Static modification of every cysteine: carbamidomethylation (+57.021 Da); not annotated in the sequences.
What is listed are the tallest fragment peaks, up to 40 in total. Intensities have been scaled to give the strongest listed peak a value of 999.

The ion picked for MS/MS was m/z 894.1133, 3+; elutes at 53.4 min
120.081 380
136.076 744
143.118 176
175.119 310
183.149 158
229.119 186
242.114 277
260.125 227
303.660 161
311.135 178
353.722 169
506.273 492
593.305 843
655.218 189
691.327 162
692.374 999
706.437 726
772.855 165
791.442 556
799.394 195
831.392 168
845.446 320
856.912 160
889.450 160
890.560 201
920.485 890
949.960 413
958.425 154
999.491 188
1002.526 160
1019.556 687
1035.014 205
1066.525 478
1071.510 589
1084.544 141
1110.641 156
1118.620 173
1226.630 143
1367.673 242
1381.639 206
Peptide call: TDGSFVVHDIPSGSYVVEVVSPAYR
How sure: 0.90
Intensity explained: 62%
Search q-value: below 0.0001
Protein: Endoplasmic reticulum membrane protein complex subunit 7 (EMC7, Q9NPA0)
Residues: 80-104
Protein's organism: Homo sapiens
Order taken from the database: T1-D9, P11-Y15, P22-Y24
Fragment matches: imm(F) = 120.08 | imm(Y) = 136.08 | y(1) = 175.12 | internal-DI = 229.12 | internal-PSG = 242.11 | y(4) = 506.27 | y(5) = 593.31 | b(14)-H2O²⁺ = 691.33 | y(6) = 692.37 | b(15)-H2O²⁺ = 772.86 | y(7) = 791.44 | b(16)²⁺ = 831.39 | y(8) = 920.49 | b(9) = 958.43 | y(9)-NH3 = 1002.53 | y(9) = 1019.56 | b(10) = 1071.51 | y(10) = 1118.62 | b(14)-H2O = 1381.64

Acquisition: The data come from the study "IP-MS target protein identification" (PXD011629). Monoclonal antibodies were used to immunoprecipitate their target proteins from cell culture extracts, maize or zebrafish tissue lysates. The specific bands, identified by comparison with a negative antibody control on SDS-PAGE and Western blot, were excised and analysed by LC-MS/MS to identify the antigen. Experimental condition: material: SDS-PAGE gel band of immunoprecipitate; treatment: immunoprecipitation with monoclonal antibody; extract: antibody pull-down, in-gel digest. Proteins were proteolysed with trypsin. How were the ions fragmented? By HCD.